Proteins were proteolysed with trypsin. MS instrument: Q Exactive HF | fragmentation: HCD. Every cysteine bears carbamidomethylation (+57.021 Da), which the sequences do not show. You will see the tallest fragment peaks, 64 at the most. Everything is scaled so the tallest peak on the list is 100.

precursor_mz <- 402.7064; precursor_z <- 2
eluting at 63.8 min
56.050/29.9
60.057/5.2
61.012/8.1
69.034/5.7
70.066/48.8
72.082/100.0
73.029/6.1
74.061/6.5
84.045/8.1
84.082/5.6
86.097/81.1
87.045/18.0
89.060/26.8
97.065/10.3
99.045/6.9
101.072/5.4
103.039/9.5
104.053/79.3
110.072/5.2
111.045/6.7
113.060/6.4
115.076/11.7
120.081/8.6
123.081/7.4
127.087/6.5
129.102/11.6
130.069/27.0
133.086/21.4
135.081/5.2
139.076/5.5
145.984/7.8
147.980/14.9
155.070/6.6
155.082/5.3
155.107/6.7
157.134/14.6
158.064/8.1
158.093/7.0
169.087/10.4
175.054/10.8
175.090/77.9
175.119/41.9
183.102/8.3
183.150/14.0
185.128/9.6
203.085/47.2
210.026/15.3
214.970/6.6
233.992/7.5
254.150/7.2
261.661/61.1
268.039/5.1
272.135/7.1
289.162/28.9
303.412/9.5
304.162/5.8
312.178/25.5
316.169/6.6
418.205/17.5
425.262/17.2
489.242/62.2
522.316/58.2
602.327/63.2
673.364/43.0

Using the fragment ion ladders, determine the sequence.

A neutral mass of 803.398 Da follows from the precursor at m/z 402.7064 with charge 2+.

The y ions, taken from the C-terminus, build up from water plus a proton (19.018):
y1 175.119: +156.101 = R
y2 289.162: +114.043 = N
y3 418.205: +129.043 = E
y4 489.242: +71.037 = A
y5 602.327: +113.085 = L/I
y6 673.364: +71.037 = A
MH+ minus the last y ion: 131.04 = M

b ions: N-terminus first, starting mass one proton (1.007):
b2 203.085: +202.078 = maybe A + M, or D + S, or T + T; order not shown
b3 316.169: +113.084 = L/I

Match = MALAENR, mass (calc.) = 803.396 Da. The mass differences alone cannot distinguish L from I.

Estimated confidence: near certain, 99%
Labelled peaks:
84.045: E-H2O immonium
86.097: L/I immonium
104.053: M immonium
157.134: int(AL-CO)
158.093: y1-NH3
175.090: a2
175.119: y1
185.128: int(AL)
203.085: b2
272.135: y2-NH3
289.162: y2
316.169: b3
418.205: y3
489.242: y4
602.327: y5
673.364: y6